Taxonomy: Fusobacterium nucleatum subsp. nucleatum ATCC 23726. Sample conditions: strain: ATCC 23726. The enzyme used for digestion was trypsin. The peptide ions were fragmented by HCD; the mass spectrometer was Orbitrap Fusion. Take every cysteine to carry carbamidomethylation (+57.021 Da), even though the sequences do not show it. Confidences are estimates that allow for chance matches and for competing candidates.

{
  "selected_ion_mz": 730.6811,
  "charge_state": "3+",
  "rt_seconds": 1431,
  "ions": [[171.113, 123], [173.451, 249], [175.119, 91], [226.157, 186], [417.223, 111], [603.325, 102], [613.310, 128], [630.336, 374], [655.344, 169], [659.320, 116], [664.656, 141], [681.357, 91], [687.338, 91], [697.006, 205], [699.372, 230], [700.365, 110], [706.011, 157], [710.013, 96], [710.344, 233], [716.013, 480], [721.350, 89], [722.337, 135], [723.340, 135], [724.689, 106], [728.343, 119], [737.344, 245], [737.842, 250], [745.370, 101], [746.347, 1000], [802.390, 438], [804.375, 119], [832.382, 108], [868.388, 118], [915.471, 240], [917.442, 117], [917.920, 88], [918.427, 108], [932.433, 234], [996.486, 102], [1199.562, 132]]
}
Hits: not identified